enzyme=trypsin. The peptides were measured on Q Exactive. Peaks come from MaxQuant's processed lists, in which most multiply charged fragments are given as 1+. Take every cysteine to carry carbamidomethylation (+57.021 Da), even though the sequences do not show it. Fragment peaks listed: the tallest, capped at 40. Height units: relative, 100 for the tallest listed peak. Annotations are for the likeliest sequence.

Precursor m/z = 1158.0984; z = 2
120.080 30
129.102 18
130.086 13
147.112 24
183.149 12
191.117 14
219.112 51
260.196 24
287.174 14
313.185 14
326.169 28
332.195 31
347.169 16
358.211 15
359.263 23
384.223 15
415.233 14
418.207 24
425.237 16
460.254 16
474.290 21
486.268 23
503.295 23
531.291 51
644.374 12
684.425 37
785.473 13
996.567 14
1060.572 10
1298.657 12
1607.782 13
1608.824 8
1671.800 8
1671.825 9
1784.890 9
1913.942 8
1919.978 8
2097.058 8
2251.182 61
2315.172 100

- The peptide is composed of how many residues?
  It has 23 residues.

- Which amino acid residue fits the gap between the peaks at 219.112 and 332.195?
  Observed difference: 113.083. Matching residue: leucine or isoleucine (L/I). Residue mass: 113.084.

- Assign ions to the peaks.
  147.112 = y1 +K, 260.196 = y2 +I, 359.263 = y3 +V, 474.290 = y4 +D, 684.425 = y6 +PI, 785.473 = y7 +T, 1060.572 = y10 +GSM, 1671.825 = y16, 1784.890 = y17 +I, 2097.058 = y21, 219.112 = b2 +FA, 332.195 = b3 +L, 460.254 = b5 +AG, 531.291 = b6 +A, 644.374 = b7 +I, 129.102 = y1-H2O, 130.086 = y1-NH3, 191.117 = a2, 503.295 = a6, 2315.172 = precursor, 313.185 = internal ALAG, 326.169 = internal PID, 425.237 = internal PIDV, 120.080 = immonium F

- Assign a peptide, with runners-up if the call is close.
  FALAGAIGCGVTHGSMTPIDVIK, confident, 99%